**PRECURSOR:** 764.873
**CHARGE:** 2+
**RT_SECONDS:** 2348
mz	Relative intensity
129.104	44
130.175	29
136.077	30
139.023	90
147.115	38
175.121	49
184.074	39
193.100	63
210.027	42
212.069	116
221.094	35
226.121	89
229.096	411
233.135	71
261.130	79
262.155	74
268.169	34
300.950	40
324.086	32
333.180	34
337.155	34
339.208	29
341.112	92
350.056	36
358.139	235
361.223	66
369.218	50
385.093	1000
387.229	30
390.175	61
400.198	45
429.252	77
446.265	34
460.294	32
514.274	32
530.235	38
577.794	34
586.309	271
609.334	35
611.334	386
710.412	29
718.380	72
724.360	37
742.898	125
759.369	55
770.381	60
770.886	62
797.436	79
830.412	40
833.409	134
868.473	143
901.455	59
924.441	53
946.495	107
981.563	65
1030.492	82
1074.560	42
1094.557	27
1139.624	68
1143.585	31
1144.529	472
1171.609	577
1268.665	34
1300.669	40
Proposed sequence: NNEPQLDEEVVSR - confident, 99%
Bonds covered: 10 of 12
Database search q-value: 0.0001
Observed mass: 1527.731 Da
Identified fragments: [(175.121, "y1+"), (212.069, "b2-NH3+"), (229.096, "b2+"), (262.155, "y2+"), (339.208, "int. PQL"), (341.112, "b3-NH3+"), (358.139, "b3+"), (361.223, "y3+"), (460.294, "y4+"), (577.794, "y10-NH3++"), (586.309, "y10++"), (718.380, "y6+"), (833.409, "y7+"), (946.495, "y8+"), (1074.560, "y9+"), (1171.609, "y10+")]

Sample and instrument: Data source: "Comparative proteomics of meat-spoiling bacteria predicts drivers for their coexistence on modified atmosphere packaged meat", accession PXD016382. Sample conditions: material: bacterial cells; medium: meat simulation medium; time: exponential growth phase. Proteolytic enzyme: trypsin. Instrument: Q Exactive HF-X (fragmentation by HCD).